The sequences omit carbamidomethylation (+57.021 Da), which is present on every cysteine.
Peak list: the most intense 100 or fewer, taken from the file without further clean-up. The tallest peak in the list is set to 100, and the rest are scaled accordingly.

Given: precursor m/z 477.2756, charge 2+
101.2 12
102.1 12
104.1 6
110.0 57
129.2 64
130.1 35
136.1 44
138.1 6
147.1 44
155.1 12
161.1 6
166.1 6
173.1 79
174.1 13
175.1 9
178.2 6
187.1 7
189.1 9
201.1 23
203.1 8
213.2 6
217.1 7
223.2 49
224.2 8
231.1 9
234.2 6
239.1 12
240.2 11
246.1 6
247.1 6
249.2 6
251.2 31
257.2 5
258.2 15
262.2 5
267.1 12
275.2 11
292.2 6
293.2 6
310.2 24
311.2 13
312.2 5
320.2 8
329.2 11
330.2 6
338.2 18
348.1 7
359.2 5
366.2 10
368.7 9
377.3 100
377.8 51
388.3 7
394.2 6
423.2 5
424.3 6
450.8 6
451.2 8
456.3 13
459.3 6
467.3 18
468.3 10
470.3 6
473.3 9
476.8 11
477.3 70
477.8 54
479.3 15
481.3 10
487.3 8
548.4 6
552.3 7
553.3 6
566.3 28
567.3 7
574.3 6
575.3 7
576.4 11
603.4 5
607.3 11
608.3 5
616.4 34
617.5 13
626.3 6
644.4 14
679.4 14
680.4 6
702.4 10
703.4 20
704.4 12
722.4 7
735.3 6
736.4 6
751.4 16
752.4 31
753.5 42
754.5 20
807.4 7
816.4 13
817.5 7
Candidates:
1. SIHEVLQK [99%]
Modifications: none
Chemical formula: C42H72N12O13
Calculated monoisotopic mass: 952.5342 Da
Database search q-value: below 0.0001
Fragment ions: 110.0: imm(H); 129.2: y1-H2O; 147.1: y1; 173.1: a2; 201.1: b2; 257.2: y2-H2O; 258.2: y2-NH3; 275.2: y2; 310.2: a3; 320.2: b3-H2O; 338.2: b3; 377.3: y6++; 388.3: y3; 467.3: b4; 470.3: y4-NH3; 487.3: y4; 548.4: b5-H2O; 566.3: b5; 567.3: b5 isotope; 616.4: y5; 617.5: y5 isotope; 679.4: b6; 680.4: b6 isotope; 736.4: y6-NH3; 753.5: y6; 754.5: y6 isotope; 807.4: b7

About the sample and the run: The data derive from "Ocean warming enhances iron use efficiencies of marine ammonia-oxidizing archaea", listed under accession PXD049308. Derived from Nitrosopumilus maritimus SCM1. Protease used: trypsin. Mass spectrometer used: Orbitrap Fusion. MS2 resolution: low (0.5 m/z tolerance).